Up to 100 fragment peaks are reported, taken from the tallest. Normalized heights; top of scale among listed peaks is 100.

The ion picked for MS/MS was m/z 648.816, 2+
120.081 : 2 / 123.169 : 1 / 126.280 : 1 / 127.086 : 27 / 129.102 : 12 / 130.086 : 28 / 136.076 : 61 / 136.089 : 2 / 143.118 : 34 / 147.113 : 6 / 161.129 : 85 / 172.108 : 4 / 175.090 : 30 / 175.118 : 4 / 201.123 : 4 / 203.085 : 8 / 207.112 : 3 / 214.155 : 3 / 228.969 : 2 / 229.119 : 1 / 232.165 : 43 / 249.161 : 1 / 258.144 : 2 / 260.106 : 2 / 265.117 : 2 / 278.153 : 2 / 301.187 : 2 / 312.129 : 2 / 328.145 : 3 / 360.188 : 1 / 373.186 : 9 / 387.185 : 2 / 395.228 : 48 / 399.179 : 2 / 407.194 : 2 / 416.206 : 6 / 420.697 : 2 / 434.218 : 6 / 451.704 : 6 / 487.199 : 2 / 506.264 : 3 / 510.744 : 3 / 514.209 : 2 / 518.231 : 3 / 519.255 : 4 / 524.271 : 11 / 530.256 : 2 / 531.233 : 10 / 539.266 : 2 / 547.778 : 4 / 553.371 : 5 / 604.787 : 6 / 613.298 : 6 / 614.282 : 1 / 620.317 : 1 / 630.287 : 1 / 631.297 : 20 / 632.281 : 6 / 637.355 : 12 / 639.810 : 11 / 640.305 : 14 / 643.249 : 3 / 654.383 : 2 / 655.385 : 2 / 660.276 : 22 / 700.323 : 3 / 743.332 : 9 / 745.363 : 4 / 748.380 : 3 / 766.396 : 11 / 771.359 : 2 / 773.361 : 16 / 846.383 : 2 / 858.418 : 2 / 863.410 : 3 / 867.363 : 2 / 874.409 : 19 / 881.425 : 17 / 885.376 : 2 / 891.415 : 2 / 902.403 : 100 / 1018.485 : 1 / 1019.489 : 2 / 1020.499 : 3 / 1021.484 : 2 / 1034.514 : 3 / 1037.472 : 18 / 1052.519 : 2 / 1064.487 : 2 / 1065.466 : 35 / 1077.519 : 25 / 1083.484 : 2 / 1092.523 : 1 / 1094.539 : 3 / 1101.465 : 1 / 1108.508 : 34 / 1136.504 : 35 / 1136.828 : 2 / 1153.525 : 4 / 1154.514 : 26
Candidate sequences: no confident match
Precursor neutral mass: 1295.617 Da

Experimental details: Recorded for this sample: organism: Metallosphaera javensis; material: whole cells; treatment: none (host monoculture). For digestion, trypsin was used. Which instrument and fragmentation? Orbitrap Exploris 480 and HCD.